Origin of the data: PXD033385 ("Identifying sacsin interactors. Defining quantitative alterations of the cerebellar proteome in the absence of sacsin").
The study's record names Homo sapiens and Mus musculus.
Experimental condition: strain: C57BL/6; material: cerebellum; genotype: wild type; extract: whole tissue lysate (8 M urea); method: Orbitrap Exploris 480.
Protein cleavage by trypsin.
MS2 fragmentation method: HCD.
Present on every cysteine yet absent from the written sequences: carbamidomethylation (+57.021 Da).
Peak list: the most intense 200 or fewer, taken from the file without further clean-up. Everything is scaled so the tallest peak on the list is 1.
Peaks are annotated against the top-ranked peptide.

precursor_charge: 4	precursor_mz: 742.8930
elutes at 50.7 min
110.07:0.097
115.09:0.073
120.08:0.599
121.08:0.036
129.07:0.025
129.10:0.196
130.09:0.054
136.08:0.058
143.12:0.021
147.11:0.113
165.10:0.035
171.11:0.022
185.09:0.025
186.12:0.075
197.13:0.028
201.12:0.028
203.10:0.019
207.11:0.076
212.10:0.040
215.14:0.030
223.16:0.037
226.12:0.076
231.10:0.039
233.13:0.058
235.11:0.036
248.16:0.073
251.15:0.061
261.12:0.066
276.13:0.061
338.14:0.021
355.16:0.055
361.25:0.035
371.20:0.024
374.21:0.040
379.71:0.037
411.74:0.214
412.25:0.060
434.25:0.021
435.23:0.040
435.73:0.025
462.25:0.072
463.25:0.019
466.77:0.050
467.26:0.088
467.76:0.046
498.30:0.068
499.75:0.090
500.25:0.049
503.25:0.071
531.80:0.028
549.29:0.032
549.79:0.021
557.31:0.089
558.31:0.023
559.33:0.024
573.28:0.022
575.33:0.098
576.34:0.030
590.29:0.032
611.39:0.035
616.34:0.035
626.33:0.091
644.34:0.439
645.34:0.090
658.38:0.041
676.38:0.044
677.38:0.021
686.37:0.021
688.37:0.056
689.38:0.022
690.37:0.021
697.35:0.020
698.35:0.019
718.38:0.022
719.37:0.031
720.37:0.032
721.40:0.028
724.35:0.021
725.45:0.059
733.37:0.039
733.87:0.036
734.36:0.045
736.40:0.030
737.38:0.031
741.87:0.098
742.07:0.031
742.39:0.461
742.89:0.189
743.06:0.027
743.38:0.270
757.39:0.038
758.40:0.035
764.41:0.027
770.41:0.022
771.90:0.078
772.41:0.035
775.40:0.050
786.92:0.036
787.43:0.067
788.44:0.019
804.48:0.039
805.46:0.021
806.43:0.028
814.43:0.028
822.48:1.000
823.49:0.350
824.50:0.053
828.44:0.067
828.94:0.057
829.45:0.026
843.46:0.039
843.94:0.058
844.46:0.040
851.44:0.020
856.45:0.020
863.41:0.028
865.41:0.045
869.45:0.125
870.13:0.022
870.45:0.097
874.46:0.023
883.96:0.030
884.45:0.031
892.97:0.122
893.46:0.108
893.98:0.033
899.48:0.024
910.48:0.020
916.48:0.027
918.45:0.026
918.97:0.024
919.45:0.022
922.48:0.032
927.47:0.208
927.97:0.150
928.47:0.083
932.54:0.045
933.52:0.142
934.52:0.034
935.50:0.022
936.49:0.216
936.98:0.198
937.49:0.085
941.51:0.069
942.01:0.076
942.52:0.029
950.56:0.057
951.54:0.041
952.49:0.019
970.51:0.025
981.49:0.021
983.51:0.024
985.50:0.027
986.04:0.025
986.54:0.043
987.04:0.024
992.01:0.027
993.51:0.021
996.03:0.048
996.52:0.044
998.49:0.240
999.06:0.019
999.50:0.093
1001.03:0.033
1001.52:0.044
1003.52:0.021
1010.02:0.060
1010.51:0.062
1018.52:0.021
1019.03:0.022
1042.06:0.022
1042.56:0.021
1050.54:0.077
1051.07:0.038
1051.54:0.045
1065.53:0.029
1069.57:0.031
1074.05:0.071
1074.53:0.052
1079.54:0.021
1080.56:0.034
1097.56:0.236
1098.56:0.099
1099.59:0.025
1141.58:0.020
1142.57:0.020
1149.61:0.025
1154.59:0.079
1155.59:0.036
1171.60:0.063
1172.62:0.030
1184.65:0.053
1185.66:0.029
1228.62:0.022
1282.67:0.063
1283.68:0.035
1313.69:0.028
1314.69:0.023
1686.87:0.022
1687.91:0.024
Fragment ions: {"147.11": "y1", "248.16": "y2", "361.25": "y3", "498.30": "y4", "611.39": "y5", "822.48": "y7", "411.74": "y7²⁺", "950.56": "y8", "1184.65": "y10", "1313.69": "y11", "1686.87": "y14", "843.94": "y14²⁺", "986.04": "y17²⁺", "1050.54": "y18²⁺", "557.31": "b5", "644.34": "b6", "371.20": "b7²⁺", "869.45": "b8", "435.23": "b8²⁺", "998.49": "b9", "499.75": "b9²⁺", "1097.56": "b10", "549.29": "b10²⁺", "1154.59": "b11", "1282.67": "b12", "690.37": "b13²⁺", "771.90": "b14²⁺", "828.44": "b15²⁺", "892.97": "b16²⁺", "936.49": "b17²⁺", "1010.02": "b18²⁺", "1074.05": "b19²⁺", "870.13": "b23³⁺", "129.10": "y1-H2O", "130.09": "y1-NH3", "804.48": "y7-H2O", "805.46": "y7-NH3", "932.54": "y8-H2O", "933.52": "y8-NH3", "466.77": "y8-H2O²⁺", "467.26": "y8-NH3²⁺", "786.92": "y13-NH3²⁺", "899.48": "y15-NH3²⁺", "1042.06": "y18-NH3²⁺", "626.33": "b6-H2O", "724.35": "b7-NH3", "851.44": "b8-H2O", "1079.54": "b10-H2O", "883.96": "b16-H2O²⁺", "884.45": "b16-NH3²⁺", "927.47": "b17-H2O²⁺", "1001.03": "b18-H2O²⁺", "1001.52": "b18-NH3²⁺", "1065.53": "b19-NH3²⁺", "616.34": "a6", "1069.57": "a10", "185.09": "int. SP", "186.12": "int. GK", "197.13": "int. IT-H2O", "201.12": "int. LS", "207.11": "int. SF-CO", "212.10": "int. PN", "215.14": "int. IT", "223.16": "int. LH-CO", "226.12": "int. PQ", "233.13": "int. PY-CO", "235.11": "int. SF", "251.15": "int. LH", "261.12": "int. PY", "276.13": "int. FQ", "355.16": "int. PQE", "374.21": "int. PYL", "462.25": "int. PNLH", "503.25": "int. PYLE", "575.33": "int. PNLHI", "676.38": "int. PNLHIT", "110.07": "immonium H", "120.08": "immonium F", "136.08": "immonium Y", "121.08": "immonium F isotope", "412.25": "y7²⁺ isotope", "435.73": "b8²⁺ isotope", "463.25": "int. PNLH isotope", "467.76": "y8-NH3²⁺ isotope", "500.25": "b9²⁺ isotope", "549.79": "b10²⁺ isotope", "558.31": "b5 isotope", "576.34": "int. PNLHI isotope", "645.34": "b6 isotope", "677.38": "int. PNLHIT isotope", "787.43": "y13-NH3²⁺ isotope", "823.49": "y7 isotope", "824.50": "y7 2nd isotope", "828.94": "b15²⁺ isotope", "829.45": "b15²⁺ 2nd isotope", "870.45": "b8 isotope", "893.46": "b16²⁺ isotope", "927.97": "b17-H2O²⁺ isotope", "928.47": "b17-H2O²⁺ 2nd isotope", "934.52": "y8-NH3 isotope", "936.98": "b17²⁺ isotope", "937.49": "b17²⁺ 2nd isotope", "986.54": "y17²⁺ isotope", "987.04": "y17²⁺ 2nd isotope", "999.50": "b9 isotope", "1010.51": "b18²⁺ isotope", "1042.56": "y18-NH3²⁺ isotope", "1098.56": "b10 isotope", "1155.59": "b11 isotope", "1185.66": "y10 isotope", "1283.68": "b12 isotope", "1314.69": "y11 isotope"}
Likeliest peptide: ERLSASPQEVGKPYLESFQPNLHITK
Probability: 99%
Calculated mass: 2967.5454 Da
Precursor error: -0.9 ppm
Bond coverage: 20 of 25
Source protein: Reticulon-4 (Rtn4, Q99P72)
Neutral mass: 2967.543 Da